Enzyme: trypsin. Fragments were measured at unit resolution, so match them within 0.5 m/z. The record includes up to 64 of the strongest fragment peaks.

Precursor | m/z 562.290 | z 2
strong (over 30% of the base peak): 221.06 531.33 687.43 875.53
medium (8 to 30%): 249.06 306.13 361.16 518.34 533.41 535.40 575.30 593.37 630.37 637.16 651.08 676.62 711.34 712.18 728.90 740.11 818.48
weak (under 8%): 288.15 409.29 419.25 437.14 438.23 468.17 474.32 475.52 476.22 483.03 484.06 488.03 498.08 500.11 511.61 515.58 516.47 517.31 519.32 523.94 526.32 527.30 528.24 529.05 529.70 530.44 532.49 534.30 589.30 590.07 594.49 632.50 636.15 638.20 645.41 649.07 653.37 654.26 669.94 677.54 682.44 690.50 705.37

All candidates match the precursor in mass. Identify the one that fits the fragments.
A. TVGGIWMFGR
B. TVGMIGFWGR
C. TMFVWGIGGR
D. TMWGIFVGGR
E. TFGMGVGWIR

E, peptide TFGMGVGWIR. A count of matched b and y ions gives 1 for A, 1 for B, 2 for C, 6 for D and 14 for E.

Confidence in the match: 99%
Assignments:
| m/z | ion |
|---|---|
| 474.32 | y3 |
| 531.33 | y4 |
| 630.37 | y5 |
| 687.43 | y6 |
| 818.48 | y7 |
| 875.53 | y8 |
| 249.06 | b2 |
| 306.13 | b3 |
| 437.14 | b4 |
| 593.37 | b6 |
| 419.25 | b4-H2O |
| 476.22 | b5-H2O |
| 575.30 | b6-H2O |
| 221.06 | a2 |
| 409.29 | a4 |
| 532.49 | y4 M+1 |
| 594.49 | b6 M+1 |